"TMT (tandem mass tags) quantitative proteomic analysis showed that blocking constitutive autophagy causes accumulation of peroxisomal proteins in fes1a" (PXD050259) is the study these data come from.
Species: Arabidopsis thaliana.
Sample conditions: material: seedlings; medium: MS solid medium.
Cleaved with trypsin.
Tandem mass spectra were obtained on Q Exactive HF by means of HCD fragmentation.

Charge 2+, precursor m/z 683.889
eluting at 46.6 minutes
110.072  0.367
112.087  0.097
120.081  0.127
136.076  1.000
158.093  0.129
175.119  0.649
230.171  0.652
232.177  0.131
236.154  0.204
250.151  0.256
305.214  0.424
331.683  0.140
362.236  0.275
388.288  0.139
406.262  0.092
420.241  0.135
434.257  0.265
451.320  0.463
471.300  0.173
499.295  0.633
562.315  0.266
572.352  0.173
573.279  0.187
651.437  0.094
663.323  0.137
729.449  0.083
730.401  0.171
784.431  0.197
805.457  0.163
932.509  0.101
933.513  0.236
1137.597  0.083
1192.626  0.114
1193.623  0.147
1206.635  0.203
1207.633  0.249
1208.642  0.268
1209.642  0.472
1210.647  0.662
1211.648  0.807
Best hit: (tmtpro)-EQPAITTFR
Reliability: 99%
Formula: C55[13C]7H100N14[15N]2O18; Theoretical neutral mass: 1365.7577 Da; Share of listed intensity explained: 23%; Bond coverage: 4 of 8
Fragment ions: 175.119 -> y1; 805.457 -> y7; 933.513 -> y8; 434.257 -> b1; 562.315 -> b2; 730.401 -> b4; 158.093 -> y1-17; 406.262 -> a1; 112.087 -> immonium R-17; 120.081 -> immonium F; 305.214 -> cleaved tag